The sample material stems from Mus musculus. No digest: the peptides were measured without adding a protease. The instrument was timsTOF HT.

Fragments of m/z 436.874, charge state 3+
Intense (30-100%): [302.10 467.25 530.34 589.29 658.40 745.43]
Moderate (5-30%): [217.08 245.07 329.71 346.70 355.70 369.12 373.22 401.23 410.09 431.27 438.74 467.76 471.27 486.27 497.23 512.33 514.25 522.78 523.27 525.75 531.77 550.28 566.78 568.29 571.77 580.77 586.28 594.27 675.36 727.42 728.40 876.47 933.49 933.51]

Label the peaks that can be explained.
431.27,y3
530.34,y4
658.40,y5
329.71,y5 2+
745.43,y6
373.22,y6 2+
876.47,y7
438.74,y7 2+
933.49,y8
467.25,y8 2+
531.77,y9 2+
589.29,y10 2+
512.33,y4-H2O
727.42,y6-H2O
728.40,y6-NH3
523.27,y9-NH3 2+
580.77,y10-NH3 2+
302.10,internal DEG

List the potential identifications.
MDEGMSQVRKQ, almost certain